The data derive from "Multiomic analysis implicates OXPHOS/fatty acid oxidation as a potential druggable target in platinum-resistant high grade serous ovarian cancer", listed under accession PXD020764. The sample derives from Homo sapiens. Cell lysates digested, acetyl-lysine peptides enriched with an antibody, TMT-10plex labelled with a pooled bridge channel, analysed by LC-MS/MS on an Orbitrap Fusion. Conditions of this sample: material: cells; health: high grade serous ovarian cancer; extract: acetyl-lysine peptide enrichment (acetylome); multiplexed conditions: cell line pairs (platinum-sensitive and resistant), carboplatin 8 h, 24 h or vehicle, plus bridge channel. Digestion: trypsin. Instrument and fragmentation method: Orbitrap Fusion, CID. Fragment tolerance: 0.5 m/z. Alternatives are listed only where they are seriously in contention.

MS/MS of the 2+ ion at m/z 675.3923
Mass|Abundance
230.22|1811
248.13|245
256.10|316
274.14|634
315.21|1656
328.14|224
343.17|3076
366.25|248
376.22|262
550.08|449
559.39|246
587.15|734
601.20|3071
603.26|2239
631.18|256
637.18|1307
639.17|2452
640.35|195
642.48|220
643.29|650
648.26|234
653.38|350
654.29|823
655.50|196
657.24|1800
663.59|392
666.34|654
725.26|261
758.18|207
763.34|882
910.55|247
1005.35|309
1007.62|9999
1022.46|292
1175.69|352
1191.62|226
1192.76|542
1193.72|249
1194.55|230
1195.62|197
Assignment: [TMT6plex]-LPFPTGYK[Acetyl]R
Confidence in the match: almost certain, 99%
Runners-up: none found
Modifications: a TMT 6/10/11-plex tag on the N-terminus and acetylation on K8 | Chemical formula: C62[13C]4H101N14[15N]O15 | Precursor error: -0.4 ppm | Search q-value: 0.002 | Source protein: Protein SPT2 homolog (SPTY2D1, Q68D10) | Location: 575-583 | Taxon: Homo sapiens | Measured neutral mass: 1348.770 Da
Annotation: 1007.62 = y8; 343.17 = b1; 315.21 = a1; 763.34 = y6; 587.15 = b3; 1175.69 = b8; 1005.35 = b7; 910.55 = y7; 559.39 = a3; 648.26 = y5-18; 328.14 = y2-17